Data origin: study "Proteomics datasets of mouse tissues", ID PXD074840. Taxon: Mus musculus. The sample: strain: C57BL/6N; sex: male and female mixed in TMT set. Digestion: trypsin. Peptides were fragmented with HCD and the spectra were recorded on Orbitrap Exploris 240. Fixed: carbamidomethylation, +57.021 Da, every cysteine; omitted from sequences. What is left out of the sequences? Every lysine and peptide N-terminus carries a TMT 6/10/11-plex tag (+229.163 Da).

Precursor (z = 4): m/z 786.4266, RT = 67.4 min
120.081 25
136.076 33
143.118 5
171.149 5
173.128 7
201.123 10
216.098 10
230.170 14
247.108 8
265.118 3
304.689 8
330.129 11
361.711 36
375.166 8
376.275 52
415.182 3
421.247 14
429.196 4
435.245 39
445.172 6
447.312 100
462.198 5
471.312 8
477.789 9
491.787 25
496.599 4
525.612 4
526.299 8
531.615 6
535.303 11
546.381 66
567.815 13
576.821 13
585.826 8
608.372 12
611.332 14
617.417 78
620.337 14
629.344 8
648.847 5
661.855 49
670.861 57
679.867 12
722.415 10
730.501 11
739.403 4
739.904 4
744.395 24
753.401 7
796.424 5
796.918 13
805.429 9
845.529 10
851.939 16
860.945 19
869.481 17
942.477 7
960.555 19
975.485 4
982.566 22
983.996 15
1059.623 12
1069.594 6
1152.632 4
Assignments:
376.275,y1 +K
447.312,y2 +A
546.381,y3 +V
617.417,y4 +A
730.501,y5 +I
845.529,y6 +D
960.555,y7 +D
1059.623,y8 +V
471.312,b2 +QI
608.372,b3 +H
304.689,b3^2
722.415,b4 +N
361.711,b4^2
869.481,b5 +F
435.245,b5^2
982.566,b6 +I
491.787,b6^2
1069.594,b7 +S
535.303,b7^2
585.826,b8^2 +T
629.344,b9^2 +S
679.867,b10^2 +T
753.401,b11^2 +F
796.918,b12^2 +S
860.945,b13^2 +Q
942.477,b14^2 +Y
526.299,b7-H2O^2
1152.632,b8-H2O
576.821,b8-H2O^2
620.337,b9-H2O^2
670.861,b10-H2O^2
744.395,b11-H2O^2
851.939,b13-H2O^2
983.996,b15-H2O^2
173.128,internal-IS-CO
201.123,internal-IS
216.098,internal-SQ
247.108,internal-YT-H2O
265.118,internal-YT
330.129,internal-VDD
415.182,internal-DDIA
429.196,internal-VVDD
120.081,Imm-F
136.076,Imm-Y
230.170,cleaved tag
Leading candidate: QIHNFISTSTFSQYTVVDDIAVAK (99%)
Modified residues: only the fixed ones; Precursor mass error: +0.7 ppm; Intensity explained: 84%; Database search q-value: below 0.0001; Protein: Alcohol dehydrogenase 1 (Adh1, P00329); Location: 137-160; Organism: Mus musculus; Measured neutral mass: 3141.677 Da; Residues whose order the peaks leave open: Q1-I2, T15-V16